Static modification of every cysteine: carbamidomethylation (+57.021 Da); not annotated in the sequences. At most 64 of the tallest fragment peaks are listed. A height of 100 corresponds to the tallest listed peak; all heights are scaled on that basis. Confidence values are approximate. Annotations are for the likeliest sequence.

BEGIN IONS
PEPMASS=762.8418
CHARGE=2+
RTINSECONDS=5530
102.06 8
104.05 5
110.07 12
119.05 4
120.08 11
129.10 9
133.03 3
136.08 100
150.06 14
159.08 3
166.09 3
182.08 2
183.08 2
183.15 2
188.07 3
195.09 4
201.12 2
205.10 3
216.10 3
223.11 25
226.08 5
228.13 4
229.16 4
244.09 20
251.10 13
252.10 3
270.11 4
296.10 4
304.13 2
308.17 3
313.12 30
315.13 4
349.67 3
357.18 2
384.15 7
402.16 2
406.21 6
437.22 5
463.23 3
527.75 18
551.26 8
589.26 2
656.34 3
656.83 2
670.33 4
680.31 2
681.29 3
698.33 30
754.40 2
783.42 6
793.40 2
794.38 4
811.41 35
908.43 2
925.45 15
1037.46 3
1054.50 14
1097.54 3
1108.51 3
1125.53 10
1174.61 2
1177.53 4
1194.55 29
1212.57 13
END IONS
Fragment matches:
| m/z | ion |
|---|---|
| 150.06 | y(1) |
| 313.12 | y(2) |
| 195.09 | b(2) |
| 308.17 | b(3) |
| 437.22 | b(4) |
| 551.26 | b(5) |
| 698.33 | b(6) |
| 349.67 | b(6)++ |
| 811.41 | b(7) |
| 406.21 | b(7)++ |
| 925.45 | b(8) |
| 463.23 | b(8)++ |
| 1054.50 | b(9) |
| 527.75 | b(9)++ |
| 1125.53 | b(10) |
| 1212.57 | b(11) |
| 680.31 | b(6)-H2O |
| 681.29 | b(6)-NH3 |
| 793.40 | b(7)-H2O |
| 794.38 | b(7)-NH3 |
| 908.43 | b(8)-NH3 |
| 1108.51 | b(10)-NH3 |
| 1194.55 | b(11)-H2O |
| 670.33 | a(6) |
| 783.42 | a(7) |
| 1097.54 | a(10) |
| 159.08 | int AS |
| 216.10 | int EN-CO |
| 223.11 | int SY-CO |
| 226.08 | int EN-H2O |
| 228.13 | int IN |
| 244.09 | int EN |
| 251.10 | int SY |
| 315.13 | int NEA |
| 357.18 | int IEN |
| 402.16 | int NEAS |
| 102.06 | imm. E |
| 104.05 | imm. M |
| 110.07 | imm. H |
| 120.08 | imm. F |
| 136.08 | imm. Y |
Matches: {"HGIENFINEASYM": "confident"}
PTMs: none | Error: -1.6 ppm | Matched intensity: 86% | Peptide ends: one end was not made by the enzyme

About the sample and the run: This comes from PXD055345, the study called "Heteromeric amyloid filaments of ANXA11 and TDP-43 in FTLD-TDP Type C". This one is from Homo sapiens. The protease here was chymotrypsin. Spectra were acquired by HCD fragmentation; the instrument was Q Exactive Plus.